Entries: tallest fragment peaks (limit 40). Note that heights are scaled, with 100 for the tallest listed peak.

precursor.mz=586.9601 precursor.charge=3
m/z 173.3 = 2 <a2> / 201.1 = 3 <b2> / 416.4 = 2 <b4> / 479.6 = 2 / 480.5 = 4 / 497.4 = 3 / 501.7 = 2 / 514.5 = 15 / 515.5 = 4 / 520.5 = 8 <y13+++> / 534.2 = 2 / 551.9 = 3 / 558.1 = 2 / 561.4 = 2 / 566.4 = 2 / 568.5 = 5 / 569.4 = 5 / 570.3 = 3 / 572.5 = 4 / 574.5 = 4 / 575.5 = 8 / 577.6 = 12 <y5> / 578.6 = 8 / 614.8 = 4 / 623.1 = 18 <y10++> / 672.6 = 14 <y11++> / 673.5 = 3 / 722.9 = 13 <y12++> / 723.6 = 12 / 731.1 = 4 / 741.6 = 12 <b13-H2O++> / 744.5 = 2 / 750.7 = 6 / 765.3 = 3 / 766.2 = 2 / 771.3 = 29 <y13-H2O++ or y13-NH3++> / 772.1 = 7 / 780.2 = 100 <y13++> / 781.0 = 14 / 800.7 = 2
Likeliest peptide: SLNTVW(diox)AQHLSDDLK
Match confidence: outside chance
Precursor neutral mass: 1757.858 Da

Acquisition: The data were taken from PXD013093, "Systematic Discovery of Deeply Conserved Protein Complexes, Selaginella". Sample species: Selaginella moellendorffii. Recorded for this sample: run type: fraction series; material: green tissue; extract: native protein extract, size exclusion chromatography; fraction: SEC fraction 05. Enzymatic digestion was performed using trypsin. Note that the instrument was Orbitrap Fusion Lumos. Fragment m/z values are accurate only to about 0.5.